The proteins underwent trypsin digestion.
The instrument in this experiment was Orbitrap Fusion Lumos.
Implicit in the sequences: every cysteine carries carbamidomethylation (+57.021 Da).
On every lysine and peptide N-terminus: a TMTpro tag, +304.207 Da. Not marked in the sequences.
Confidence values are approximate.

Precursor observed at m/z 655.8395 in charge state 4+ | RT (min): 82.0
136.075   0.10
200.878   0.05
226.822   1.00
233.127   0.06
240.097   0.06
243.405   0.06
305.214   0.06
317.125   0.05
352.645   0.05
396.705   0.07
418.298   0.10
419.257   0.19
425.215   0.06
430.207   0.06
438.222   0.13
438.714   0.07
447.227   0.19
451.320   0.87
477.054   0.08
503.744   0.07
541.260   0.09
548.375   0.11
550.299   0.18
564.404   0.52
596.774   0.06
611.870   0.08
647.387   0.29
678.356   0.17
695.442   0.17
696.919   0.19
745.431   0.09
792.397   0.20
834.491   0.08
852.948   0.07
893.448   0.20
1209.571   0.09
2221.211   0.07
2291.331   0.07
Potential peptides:
1. NMQNTMGQVTTSAEQMLK	0.99
Mods: only the fixed ones | Calculated monoisotopic mass: 2619.3316 Da | Precursor error: -1.0 ppm | Bonds covered: 9 of 17 | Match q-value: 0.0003
Annotated peaks:
305.214: tag ion
317.125: internal MGQ
419.257: b1
451.320: y1
550.299: b2
564.404: y2
678.356: b3
695.442: y3
792.397: b4
893.448: b5
1209.571: b8